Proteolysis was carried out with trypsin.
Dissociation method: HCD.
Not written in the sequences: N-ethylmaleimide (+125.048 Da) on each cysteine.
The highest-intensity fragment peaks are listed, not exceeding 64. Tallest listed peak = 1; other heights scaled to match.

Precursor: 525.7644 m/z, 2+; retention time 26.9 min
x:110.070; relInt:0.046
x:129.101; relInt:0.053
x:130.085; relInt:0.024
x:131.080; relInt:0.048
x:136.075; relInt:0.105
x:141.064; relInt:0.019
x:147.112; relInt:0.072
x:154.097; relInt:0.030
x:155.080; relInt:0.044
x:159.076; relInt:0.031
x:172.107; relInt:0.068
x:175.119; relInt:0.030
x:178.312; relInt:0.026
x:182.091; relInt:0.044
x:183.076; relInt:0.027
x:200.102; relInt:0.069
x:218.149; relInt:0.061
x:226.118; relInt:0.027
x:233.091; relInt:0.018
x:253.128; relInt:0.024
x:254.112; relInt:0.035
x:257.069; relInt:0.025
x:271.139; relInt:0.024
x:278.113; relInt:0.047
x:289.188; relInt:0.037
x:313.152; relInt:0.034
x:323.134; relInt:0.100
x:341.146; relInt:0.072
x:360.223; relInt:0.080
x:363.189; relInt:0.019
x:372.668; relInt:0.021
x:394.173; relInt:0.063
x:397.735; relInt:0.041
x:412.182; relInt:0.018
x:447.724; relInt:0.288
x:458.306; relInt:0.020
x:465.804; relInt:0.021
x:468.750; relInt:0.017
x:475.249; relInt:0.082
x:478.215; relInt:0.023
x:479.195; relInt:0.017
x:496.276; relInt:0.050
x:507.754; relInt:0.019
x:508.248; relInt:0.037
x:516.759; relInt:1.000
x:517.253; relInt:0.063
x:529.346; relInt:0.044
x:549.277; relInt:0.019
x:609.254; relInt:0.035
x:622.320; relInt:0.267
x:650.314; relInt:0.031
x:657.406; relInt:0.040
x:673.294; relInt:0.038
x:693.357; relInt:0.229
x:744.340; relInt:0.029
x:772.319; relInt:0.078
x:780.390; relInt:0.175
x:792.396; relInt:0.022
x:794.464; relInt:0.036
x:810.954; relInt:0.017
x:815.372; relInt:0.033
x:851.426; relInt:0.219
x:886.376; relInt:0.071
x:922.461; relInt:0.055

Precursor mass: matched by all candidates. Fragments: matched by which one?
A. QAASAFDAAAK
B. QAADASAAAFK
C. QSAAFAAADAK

A = QAASAFDAAAK. Totals of matched b and y ions: 12 for A, 6 for B and 5 for C.

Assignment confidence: 0.99
Fragment annotation: 129.101 -> y(1)-H2O, 130.085 -> y(1)-NH3, 131.080 -> int. AS-CO, 141.064 -> int. AS-H2O, 147.112 -> y(1), 159.076 -> int. AS, 172.107 -> a(2), 182.091 -> b(2)-H2O, 183.076 -> b(2)-NH3, 200.102 -> b(2), 218.149 -> y(2), 253.128 -> b(3)-H2O, 254.112 -> b(3)-NH3, 271.139 -> b(3), 289.188 -> y(3), 341.146 -> b(4)-NH3, 360.223 -> y(4), 412.182 -> b(5)-NH3, 475.249 -> y(5), 516.759 -> precursor-H2O^2, 517.253 -> precursor-NH3^2, 622.320 -> y(6), 673.294 -> b(7)-H2O, 693.357 -> y(7), 744.340 -> b(8)-H2O, 780.390 -> y(8), 815.372 -> b(9)-H2O, 851.426 -> y(9), 922.461 -> y(10)